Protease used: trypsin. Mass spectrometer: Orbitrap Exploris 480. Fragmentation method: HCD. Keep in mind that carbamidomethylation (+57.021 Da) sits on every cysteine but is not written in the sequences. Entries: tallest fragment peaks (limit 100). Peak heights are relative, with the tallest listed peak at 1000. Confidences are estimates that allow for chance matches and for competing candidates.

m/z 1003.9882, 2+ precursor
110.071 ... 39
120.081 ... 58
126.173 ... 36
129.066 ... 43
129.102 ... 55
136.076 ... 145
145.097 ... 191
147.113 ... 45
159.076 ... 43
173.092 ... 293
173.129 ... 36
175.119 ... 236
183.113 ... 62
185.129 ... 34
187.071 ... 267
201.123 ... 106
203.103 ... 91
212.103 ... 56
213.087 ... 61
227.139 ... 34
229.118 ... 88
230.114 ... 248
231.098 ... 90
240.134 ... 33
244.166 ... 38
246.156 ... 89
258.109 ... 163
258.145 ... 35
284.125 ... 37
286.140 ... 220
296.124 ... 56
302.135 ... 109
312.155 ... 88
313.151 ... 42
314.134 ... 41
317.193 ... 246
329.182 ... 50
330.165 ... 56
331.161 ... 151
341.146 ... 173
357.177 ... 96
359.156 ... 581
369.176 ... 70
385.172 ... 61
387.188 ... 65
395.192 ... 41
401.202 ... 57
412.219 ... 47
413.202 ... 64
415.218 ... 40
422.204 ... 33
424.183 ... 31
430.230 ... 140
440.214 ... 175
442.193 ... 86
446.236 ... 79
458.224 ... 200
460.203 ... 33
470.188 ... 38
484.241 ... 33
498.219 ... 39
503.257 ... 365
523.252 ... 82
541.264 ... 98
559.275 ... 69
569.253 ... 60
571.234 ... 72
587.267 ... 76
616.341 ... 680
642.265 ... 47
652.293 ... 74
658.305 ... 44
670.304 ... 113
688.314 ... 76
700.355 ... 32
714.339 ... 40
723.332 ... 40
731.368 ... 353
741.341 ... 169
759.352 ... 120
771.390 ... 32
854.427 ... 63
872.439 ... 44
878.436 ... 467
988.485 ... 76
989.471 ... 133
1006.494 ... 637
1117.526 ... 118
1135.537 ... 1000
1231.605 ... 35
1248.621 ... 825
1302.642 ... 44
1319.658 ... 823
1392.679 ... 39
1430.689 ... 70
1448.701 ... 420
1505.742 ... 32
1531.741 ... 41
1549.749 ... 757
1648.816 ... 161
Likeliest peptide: TAGEVTEALEQFDLGEAAR
Reliability: firm, 99%
Modifications: none; Precursor error: +1.3 ppm; Matched intensity: 87%; Bond coverage: 17 of 18; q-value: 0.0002; Neutral mass: 2005.962 Da; Order not shown by the fragments: T1-A2
Fragment assignments: y1 = 175.12 | y2 = 246.16 | y3 = 317.19 | y4 = 446.24 | y5 = 503.26 | y6 = 616.34 | y7 = 731.37 | y8 = 878.44 | y9 = 1006.49 | y10 = 1135.54 | y11 = 1248.62 | y12 = 1319.66 | y13 = 1448.70 | y14 = 1549.75 | y15 = 1648.82 | b2 = 173.09 | b3 = 230.11 | b4 = 359.16 | b5 = 458.22 | b6 = 559.28 | b7 = 688.31 | b8 = 759.35 | b9 = 872.44 | y7-NH3 = 714.34 | y9-H2O = 988.49 | y9-NH3 = 989.47 | y10-H2O = 1117.53 | y11-NH3 = 1231.61 | y12-NH3 = 1302.64 | y13-H2O = 1430.69 | y14-H2O = 1531.74 | b3-H2O = 212.10 | b4-H2O = 341.15 | b5-H2O = 440.21 | b6-H2O = 541.26 | b7-H2O = 670.30 | b8-H2O = 741.34 | b9-H2O = 854.43 | a2 = 145.10 | a4 = 331.16 | a5 = 430.23 | int. AG = 129.07 | int. GE-CO = 159.08 | int. VT-CO = 173.13 | int. VT-H2O = 183.11 | int. AL = 185.13 | int. GE = 187.07 | int. VT = 201.12 | int. TE-CO = 203.10 | int. TE-H2O = 213.09 | int. EV = 229.12 | int. TE = 231.10 | int. EQ = 258.11 | int. TEA-H2O = 284.13 | int. GEV = 286.14 | int. TEA = 302.14 | int. EVT-H2O = 312.16 | int. EVT = 330.17 | int. AGEV = 357.18 | int. GEVT = 387.19 | int. VTEA = 401.20 | int. TEAL = 415.22 | imm. F = 120.08